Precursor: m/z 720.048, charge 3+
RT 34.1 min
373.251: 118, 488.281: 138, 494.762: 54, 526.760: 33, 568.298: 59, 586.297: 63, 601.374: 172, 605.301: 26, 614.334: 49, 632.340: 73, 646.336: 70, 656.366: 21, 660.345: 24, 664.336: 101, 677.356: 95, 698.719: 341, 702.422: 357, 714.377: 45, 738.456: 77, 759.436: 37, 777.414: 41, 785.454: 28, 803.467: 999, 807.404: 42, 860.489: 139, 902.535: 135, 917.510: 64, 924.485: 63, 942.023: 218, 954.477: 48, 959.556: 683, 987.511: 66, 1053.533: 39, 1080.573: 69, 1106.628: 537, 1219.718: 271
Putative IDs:
#1 AGM[Oxidation]YDEKKLFGVTTLDVVR: 0.99
Mods: oxidation on M3
Formula: C96H156N24O30S
Share of listed intensity explained: 77%
Cleavages seen: 11 of 18
Identified fragments:
m/z 488.28: y4
m/z 601.37: y5 +L
m/z 702.42: y6 +T
m/z 803.47: y7 +T
m/z 902.54: y8 +V
m/z 959.56: y9 +G
m/z 1106.63: y10 +F
m/z 1219.72: y11 +L
m/z 738.46: y13++ +KK
m/z 860.49: y15++ +DE
m/z 942.02: y16++ +Y
m/z 526.76: b9++
m/z 785.45: y7-H2O
m/z 698.72: precursor-CH4SO+++
m/z 714.38: precursor-NH3+++

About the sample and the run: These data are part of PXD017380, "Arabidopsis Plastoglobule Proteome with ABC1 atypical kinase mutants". The sample was obtained from Arabidopsis thaliana. Experimental condition: strain: Col-0; time: 2.5 weeks growth; medium: soil, 16 hour photoperiod. The proteins underwent trypsin digestion. Mass spectrometer used: Q Exactive.